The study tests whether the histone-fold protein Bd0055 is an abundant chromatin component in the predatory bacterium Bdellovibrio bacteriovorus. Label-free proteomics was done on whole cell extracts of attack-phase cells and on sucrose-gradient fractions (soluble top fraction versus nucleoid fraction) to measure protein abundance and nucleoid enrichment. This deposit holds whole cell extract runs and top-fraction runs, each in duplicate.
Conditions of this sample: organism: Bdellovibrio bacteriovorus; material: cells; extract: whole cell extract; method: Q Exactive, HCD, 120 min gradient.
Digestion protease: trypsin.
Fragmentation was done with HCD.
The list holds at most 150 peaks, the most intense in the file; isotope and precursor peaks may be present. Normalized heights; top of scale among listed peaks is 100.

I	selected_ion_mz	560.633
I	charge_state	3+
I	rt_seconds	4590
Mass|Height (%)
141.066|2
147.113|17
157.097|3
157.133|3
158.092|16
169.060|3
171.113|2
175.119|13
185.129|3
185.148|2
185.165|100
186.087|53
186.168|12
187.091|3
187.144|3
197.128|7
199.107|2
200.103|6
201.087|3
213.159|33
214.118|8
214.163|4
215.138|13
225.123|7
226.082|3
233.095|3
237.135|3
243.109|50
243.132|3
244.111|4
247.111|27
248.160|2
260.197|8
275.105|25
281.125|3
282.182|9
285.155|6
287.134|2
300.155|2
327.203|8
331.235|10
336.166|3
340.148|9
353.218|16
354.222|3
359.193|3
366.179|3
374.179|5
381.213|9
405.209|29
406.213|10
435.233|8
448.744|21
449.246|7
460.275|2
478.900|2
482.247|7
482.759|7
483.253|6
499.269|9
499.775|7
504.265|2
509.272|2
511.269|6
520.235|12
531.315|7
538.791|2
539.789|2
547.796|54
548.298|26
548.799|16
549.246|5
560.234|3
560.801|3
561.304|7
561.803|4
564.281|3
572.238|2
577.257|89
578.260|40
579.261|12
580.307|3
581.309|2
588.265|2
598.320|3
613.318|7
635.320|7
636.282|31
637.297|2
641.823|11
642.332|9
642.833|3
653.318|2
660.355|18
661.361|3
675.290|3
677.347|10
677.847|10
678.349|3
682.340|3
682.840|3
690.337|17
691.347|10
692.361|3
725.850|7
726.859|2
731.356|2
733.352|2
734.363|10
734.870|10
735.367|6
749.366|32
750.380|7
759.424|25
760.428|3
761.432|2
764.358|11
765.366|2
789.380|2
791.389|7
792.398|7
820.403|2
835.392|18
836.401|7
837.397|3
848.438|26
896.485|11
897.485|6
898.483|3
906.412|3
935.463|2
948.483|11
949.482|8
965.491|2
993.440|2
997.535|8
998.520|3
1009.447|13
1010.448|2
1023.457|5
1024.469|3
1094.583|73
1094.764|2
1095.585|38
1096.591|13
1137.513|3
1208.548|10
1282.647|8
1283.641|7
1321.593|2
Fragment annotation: y_1 147.113, a_2 185.165, a_2 13C 186.168, b_2 213.159, b_2 13C 214.163, internal-NAG 243.109, internal-NAG 13C 244.111, y_2 260.197, internal-VNA 285.155, internal-VEA 300.155, b_3 327.203, y_3 331.235, internal-PTH 336.166, internal-HVE 366.179, b_4-NH3 381.213, internal-PTHV 435.233, y_8++ 448.744, y_8++ 13C 449.246, y_4 460.275, y_9++ 499.269, y_9++ 13C 499.775, y_5 531.315, y_10-H2O++ 538.791, y_10++ 547.796, y_10++ 13C 548.298, y_10++ 13C2 548.799, internal-PTHVE 564.281, y_11++ 613.318, y_12++ 641.823, y_6 660.355, y_6 13C 661.361, y_13++ 677.347, y_13++ 13C 677.847, y_13++ 13C2 678.349, y_14-NH3++ 725.850, y_14++ 734.363, y_14++ 13C 734.870, y_14++ 13C2 735.367, y_7 759.424, y_7 13C 760.428, y_7 13C2 761.432, y_8 896.485, y_8 13C 897.485, y_8 13C2 898.483, y_9 997.535, y_10 1094.583, y_10 13C 1095.585, y_10 13C2 1096.591, y_12 1282.647, y_12 13C 1283.641
Candidate: LVNAGMPTHVEAEALK
Chance of being right: 99%
Alternatives: none found
Calculated monoisotopic mass: 1678.8712 Da | Matched intensity: 47% | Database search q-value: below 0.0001 | Protein's organism: Bdellovibrio bacteriovorus | Neutral mass: 1678.877 Da | Order not fixed by the main ion series: L1-V2